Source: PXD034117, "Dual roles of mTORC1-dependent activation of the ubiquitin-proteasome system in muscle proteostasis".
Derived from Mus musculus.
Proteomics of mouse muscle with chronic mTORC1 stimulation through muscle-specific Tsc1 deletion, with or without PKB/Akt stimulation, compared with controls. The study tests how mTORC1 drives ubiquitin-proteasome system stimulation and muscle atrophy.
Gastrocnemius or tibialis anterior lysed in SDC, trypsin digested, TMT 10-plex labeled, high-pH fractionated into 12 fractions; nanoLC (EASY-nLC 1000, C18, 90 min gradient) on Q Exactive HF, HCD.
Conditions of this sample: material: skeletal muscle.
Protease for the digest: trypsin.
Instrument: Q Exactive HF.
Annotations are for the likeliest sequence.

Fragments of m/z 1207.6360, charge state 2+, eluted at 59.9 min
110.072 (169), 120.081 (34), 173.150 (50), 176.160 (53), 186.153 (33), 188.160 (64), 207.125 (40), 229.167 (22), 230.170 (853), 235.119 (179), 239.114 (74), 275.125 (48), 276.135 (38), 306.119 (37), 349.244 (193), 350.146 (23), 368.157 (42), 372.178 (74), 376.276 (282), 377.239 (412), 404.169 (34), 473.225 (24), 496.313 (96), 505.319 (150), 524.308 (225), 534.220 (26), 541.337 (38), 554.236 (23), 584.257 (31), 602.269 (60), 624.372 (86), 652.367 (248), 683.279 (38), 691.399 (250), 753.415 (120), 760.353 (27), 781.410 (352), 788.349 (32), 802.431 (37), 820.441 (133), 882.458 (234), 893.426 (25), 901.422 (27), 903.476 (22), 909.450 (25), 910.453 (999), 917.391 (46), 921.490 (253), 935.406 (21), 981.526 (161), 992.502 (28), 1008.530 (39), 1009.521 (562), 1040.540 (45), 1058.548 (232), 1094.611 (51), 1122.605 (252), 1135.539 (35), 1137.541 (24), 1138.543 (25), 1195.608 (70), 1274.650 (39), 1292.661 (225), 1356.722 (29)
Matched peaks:
  910.453 b5
  230.170 whole tag
  1009.521 b6
  377.239 b1
  781.410 b4
  376.276 y1
  921.490 y5
  1122.605 b7
  691.399 y3
  652.367 b3
  882.458 a5
  1058.548 y6
  524.308 b2
  1292.661 y8
  349.244 a1
  235.119 internal PH
  110.072 imm H
  981.526 a6
  505.319 y2
  820.441 y4
  753.415 a4
  496.313 a2
  624.372 a3
  239.114 internal HT
  372.178 internal PHH
  1195.608 y7
  602.269 internal PHHTE
  1094.611 a7
  275.125 internal HH
  1040.540 y6-H2O
  368.157 internal HTE
  207.125 internal PH-CO
  1274.650 y8-H2O
  276.135 internal FQ
  802.431 y4-H2O
  120.081 imm F
  788.349 internal PHHTEW
  1356.722 b9
  992.502 b6-NH3
  534.220 internal FQEE
  893.426 b5-NH3
  473.225 internal PHHT
  554.236 internal HTEW
  350.146 internal HTE-H2O
  903.476 y5-H2O
Plausible peptides:
1) [TMT6plex]-FFQEEVIPHHTEWEK[TMT6plex] (confidence 99%)
Calculated monoisotopic mass: 2413.2472 Da
Precursor error: +4.2 ppm
Bond coverage: 14 of 14
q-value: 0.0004
Taxon: Mus musculus
Precursor neutral mass: 2413.257 Da